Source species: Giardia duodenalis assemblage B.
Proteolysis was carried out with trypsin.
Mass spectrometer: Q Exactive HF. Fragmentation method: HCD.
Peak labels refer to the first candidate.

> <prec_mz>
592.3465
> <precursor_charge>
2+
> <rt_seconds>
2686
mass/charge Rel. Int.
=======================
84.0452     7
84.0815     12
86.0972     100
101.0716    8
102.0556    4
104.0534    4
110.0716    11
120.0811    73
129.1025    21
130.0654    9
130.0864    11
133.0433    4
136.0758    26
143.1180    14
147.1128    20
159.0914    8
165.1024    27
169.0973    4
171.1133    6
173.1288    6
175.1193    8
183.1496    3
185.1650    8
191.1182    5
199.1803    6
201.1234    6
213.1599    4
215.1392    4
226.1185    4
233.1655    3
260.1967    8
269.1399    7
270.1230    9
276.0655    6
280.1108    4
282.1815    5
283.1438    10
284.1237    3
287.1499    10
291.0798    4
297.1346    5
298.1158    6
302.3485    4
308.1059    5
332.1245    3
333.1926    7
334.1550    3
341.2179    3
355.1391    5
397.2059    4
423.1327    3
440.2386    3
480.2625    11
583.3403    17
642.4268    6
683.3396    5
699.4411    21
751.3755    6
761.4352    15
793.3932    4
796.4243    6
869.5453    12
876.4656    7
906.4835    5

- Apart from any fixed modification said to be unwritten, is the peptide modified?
  Modifications to report: none.

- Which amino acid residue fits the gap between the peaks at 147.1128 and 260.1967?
  That is a gap of 113.0839, so it matches leucine or isoleucine (L/I) (residue mass 113.0841).

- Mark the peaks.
  147.1128 is y1, 260.1967 is y2, 699.4411 is y7, 869.5453 is y9, 129.1025 is y1-H2O, 130.0864 is y1-NH3, 341.2179 is y7-H2O++, 297.1346 is b2-H2O, 298.1158 is b2-NH3, 355.1391 is b3-NH3, 793.3932 is b8-H2O, 906.4835 is b9-H2O, 101.0716 is a1, 287.1499 is a2, 583.3403 is precursor-H2O++, 84.0452 is imm(Q-NH3), 84.0815 is imm(K-NH3), 86.0972 is imm(L/I), 159.0914 is imm(W)

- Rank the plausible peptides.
  QWGLGPTALLK
Probability: 0.99
Likely also present: FC[+57.0215]DPAIFWK (2+), giving 308.1059 is b2, 333.1926 is y2, 423.1327 is b3, 480.2625 is y3, 761.4352 is y6, 876.4656 is y7